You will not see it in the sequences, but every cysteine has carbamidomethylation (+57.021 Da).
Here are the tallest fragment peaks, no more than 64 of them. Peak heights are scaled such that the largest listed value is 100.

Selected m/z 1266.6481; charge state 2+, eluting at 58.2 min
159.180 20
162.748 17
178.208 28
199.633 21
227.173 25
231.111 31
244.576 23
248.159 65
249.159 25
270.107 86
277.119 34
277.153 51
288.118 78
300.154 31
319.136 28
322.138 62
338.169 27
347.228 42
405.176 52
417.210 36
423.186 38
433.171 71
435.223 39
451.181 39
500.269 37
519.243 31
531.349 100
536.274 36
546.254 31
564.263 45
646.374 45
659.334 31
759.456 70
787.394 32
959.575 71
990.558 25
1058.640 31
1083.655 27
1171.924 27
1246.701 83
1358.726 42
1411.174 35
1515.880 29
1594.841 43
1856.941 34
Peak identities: 248.159 y2 +TK, 347.228 y3 +V, 531.349 y5 +AL, 646.374 y6 +D, 759.456 y7 +I, 959.575 y9 +SI, 1058.640 y10 +V, 1246.701 y12 +GM, 1594.841 y15 +GYQ, 288.118 b3 +ESA, 451.181 b4 +Y, 564.263 b5 +L, 270.107 b3-H2O, 433.171 b4-H2O, 546.254 b5-H2O, 659.334 b6-H2O, 423.186 a4, 227.173 LL internal, 249.159 YL-CO internal, 277.153 YL internal, 300.154 IDA internal, 319.136 NFG internal, 322.138 SAY internal, 435.223 SAYL internal
Possible sequences:
#1 ESAYLLNFGYQGMVSIIDALVTK	99%
PTMs: none
Formula: C116H182N26O35S
Measured neutral mass: 2531.282 Da
Stretches of unproven order: E1-A3, L6-F8, G9-Q11, G12-M13, S15-I16, A19-L20, T22-K23

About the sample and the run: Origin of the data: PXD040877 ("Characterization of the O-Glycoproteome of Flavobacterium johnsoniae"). Sample organism: Flavobacterium johnsoniae UW101. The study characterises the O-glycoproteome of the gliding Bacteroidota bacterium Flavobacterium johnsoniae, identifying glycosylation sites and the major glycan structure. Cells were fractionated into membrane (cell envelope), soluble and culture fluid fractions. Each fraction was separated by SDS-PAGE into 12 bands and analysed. Recorded for this sample: strain: UW101; material: soluble fraction; extract: SDS-PAGE gel bands, trypsin digest. Protein cleavage by trypsin. For these measurements the instrument was Orbitrap Fusion Lumos.